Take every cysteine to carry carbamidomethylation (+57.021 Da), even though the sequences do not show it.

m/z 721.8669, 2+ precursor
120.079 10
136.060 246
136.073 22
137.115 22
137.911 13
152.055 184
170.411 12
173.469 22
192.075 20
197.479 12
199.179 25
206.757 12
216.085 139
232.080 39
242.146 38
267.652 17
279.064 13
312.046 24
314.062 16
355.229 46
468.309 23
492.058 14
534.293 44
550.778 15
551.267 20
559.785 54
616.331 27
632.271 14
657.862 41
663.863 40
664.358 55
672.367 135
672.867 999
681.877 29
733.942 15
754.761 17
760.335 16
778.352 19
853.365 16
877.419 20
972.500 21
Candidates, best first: {"LLQLVEDR(+10)GS(ph)GR(+10)": "99%"}
Error: -0.1 ppm | Explained intensity: 51% | Backbone bonds with an ion: 4 of 11 | From protein: Probable ATP-dependent RNA helicase DDX5 (DDX5, P17844) | Position in protein: 471-482 | Taxon: Homo sapiens | Measured neutral mass: 1441.719 Da | Stretches of unproven order: L1-Q3, V5-D7, R8-S10, G11-R12
Ion assignments:
a2: 199.179
y2: 242.146
b3: 355.229
b4: 468.309
y5-H3PO4: 534.293
y10-H3PO4²⁺: 559.785
y11-H3PO4²⁺: 616.331
y5: 632.271
parent-H3PO4²⁺: 672.867
y7-H3PO4: 778.352
y8-H3PO4: 877.419

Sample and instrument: Source species: Homo sapiens. MS used: Orbitrap Fusion.